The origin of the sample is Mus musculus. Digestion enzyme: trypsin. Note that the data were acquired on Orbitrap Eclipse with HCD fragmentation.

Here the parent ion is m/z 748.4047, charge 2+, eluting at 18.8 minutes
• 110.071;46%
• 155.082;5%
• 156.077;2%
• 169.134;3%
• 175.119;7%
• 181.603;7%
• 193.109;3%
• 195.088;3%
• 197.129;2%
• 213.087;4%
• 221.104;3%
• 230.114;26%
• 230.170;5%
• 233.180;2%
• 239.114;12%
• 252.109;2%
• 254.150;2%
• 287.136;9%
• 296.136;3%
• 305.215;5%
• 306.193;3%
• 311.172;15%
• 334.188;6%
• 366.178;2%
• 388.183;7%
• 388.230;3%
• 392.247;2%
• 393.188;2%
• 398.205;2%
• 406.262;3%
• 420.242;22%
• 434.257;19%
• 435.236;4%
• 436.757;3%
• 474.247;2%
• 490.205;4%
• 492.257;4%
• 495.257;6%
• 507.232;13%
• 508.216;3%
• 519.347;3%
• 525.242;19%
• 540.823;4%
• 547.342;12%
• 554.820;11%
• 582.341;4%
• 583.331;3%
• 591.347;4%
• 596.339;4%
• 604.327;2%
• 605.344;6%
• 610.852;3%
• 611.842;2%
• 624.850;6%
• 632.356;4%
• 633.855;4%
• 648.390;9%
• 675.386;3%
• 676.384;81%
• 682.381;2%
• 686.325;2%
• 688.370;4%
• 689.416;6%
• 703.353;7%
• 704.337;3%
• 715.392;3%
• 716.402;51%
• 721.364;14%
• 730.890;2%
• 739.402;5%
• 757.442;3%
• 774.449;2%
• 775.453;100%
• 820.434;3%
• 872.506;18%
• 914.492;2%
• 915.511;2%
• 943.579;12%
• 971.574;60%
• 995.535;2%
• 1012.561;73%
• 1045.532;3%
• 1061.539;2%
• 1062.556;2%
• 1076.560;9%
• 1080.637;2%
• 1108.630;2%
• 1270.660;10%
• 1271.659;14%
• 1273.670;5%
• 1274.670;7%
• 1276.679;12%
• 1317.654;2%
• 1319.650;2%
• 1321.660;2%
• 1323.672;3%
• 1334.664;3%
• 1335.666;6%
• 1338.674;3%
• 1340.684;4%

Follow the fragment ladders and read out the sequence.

Precursor record: m/z 748.4047 | charge 2+ | neutral mass 1494.795 Da.

Here is the y series, read from the C-terminus and starting from water plus a proton (19.018):
y2 230.114: +211.096 = a gap that may be N + P (this step gives no order)
y3 287.136: +57.022 = G
y4 388.183: +101.047 = T
y5 525.242: +137.059 = H
y7 721.364: +196.122 = a gap that may be P + V (this step gives no order)
y8 820.434: +99.070 = V
y10 1062.556: +242.122 = a gap that may be E + L/I (this step gives no order)
From the last y ion to the whole peptide (MH+): 433.25 = E with the terminal +304.21

Reading the b ions from the N-terminus, with a proton (1.007) as the start:
b1 434.257: +433.250 = E with the terminal +304.21
b2 547.342: +113.085 = L/I
b3 676.384: +129.042 = E
b4 775.453: +99.069 = V
b5 872.506: +97.053 = P
b6 971.574: +99.068 = V
b7 1108.630: +137.056 = H

The steps fix [TMTpro]-ELEVPVHTG<gap 211.096>, where a mass stands for residues that they leave open. Leu and Ile weigh the same, so both are written L.

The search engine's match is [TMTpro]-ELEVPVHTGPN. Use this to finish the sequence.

The gap of 211.096 is PN, calculated 211.096.
The whole peptide comes to 1494.800 Da, against 1494.795 measured.

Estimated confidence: 0.90
Peak identities: 230.11 is y2 | 287.14 is y3 | 388.18 is y4 | 525.24 is y5 | 721.36 is y7 | 820.43 is y8 | 1062.56 is y10 | 434.26 is b1 | 547.34 is b2 | 676.38 is b3 | 775.45 is b4 | 872.51 is b5 | 971.57 is b6 | 1108.63 is b7 | 554.82 is b7²⁺ | 605.34 is b8²⁺ | 633.86 is b9²⁺ | 682.38 is b10²⁺ | 213.09 is y2-NH3 | 507.23 is y5-H2O | 508.22 is y5-NH3 | 703.35 is y7-H2O | 704.34 is y7-NH3 | 1045.53 is y10-NH3 | 757.44 is b4-H2O | 596.34 is b8-H2O²⁺ | 624.85 is b9-H2O²⁺ | 406.26 is a1 | 519.35 is a2 | 648.39 is a3 | 943.58 is a6 | 1080.64 is a7 | 739.40 is precursor-H2O²⁺ | 155.08 is GP internal | 169.13 is VP-CO internal | 197.13 is VP internal | 221.10 is HT-H2O internal | 239.11 is HT internal | 296.14 is HTG internal | 334.19 is PVH internal | 393.19 is HTGP internal | 435.24 is PVHT internal | 492.26 is PVHTG internal | 110.07 is H immonium | 305.22 is cleaved tag